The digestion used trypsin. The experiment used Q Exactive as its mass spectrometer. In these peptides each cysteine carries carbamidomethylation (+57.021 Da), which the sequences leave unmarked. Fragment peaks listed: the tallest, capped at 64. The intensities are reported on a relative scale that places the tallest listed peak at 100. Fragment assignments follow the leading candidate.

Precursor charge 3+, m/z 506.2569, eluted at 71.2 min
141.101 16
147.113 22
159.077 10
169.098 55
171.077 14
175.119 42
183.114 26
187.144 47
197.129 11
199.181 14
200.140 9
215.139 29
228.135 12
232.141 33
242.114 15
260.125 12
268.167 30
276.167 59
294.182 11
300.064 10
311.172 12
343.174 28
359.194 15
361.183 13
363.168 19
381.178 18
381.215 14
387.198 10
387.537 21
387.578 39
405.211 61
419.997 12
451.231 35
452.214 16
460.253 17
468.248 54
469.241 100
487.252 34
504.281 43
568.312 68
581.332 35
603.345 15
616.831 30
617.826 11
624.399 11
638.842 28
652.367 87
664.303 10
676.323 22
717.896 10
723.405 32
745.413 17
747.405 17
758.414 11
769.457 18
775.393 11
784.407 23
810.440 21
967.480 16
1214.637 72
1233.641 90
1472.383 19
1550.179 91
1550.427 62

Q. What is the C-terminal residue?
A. The residue is lysine (K).

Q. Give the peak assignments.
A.
y1 147.113
a2 187.144
b2-18 197.129
b2 215.139
y2 294.182
y3 381.215
y4 468.248
y5 581.332
y6 652.367
y7 723.405
y8 810.440

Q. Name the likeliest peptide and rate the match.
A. TLEDFTSAALSSFK
How sure: near certain